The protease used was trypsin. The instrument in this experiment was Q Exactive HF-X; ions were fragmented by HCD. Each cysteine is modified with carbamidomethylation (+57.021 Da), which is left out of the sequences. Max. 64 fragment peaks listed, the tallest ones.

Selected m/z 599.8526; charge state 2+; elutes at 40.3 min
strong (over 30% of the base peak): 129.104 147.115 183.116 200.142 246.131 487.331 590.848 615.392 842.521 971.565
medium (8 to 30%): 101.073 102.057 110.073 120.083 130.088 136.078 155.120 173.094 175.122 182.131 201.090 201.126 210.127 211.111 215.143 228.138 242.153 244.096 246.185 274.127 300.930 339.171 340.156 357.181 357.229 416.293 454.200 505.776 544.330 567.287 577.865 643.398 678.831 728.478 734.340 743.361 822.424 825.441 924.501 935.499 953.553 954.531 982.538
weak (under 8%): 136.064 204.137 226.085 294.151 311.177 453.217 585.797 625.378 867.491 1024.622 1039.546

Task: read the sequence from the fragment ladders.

Charge 2+ and m/z 599.8526 put the neutral mass of the precursor at 1197.691 Da.

y ladder from the C-terminus, baseline water + proton = 19.018:
y1 147.115: +128.097 = K
y2 246.185: +99.070 = V
y4 416.293: +170.108 = possibly A + V, or G + L/I (order not shown)
y5 487.331: +71.038 = A
y6 615.392: +128.061 = Q
y7 728.478: +113.086 = L/I
y8 842.521: +114.043 = N
y9 971.565: +129.044 = E
From the end of the y ladder to the whole peptide (MH+): 227.13 = possibly A + R, or L/I + N, or Q + V (order not shown)

b ions, from the N-terminus, starting at a proton (1.007):
b2 228.138: +227.131 = possibly A + R, or L/I + N, or Q + V (order not shown)
b3 357.181: +129.043 = E

Result: (227.131 Da)ENLQA(170.108 Da)VK, incomplete where a mass is shown. Leu and Ile weigh the same, so both are written L.

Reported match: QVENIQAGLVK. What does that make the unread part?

QV weighs 227.127, for the gap of 227.131.
GL weighs 170.106, for the gap of 170.108.
Total: 1197.672 Da calculated, 1197.691 Da from the precursor.

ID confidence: very strong, 99%
Identified fragments: a1 = 101.073, Imm-E = 102.057, y1-H2O = 129.104, y1-NH3 = 130.088, y1 = 147.115, a2 = 200.142, b2-H2O = 210.127, b2-NH3 = 211.111, int(EN-H2O) = 226.085, b2 = 228.138, int(IQ) = 242.153, int(EN) = 244.096, y2 = 246.185, b3-H2O = 339.171, b3-NH3 = 340.156, b3 = 357.181, y4 = 416.293, b4-H2O = 453.217, b4-NH3 = 454.200, y5 = 487.331, b5-NH3 = 567.287, precursor-H2O++ = 590.848, y6 = 615.392, y7 = 728.478, b8-H2O = 822.424, y8 = 842.521, y9-H2O = 953.553, y9-NH3 = 954.531, y9 = 971.565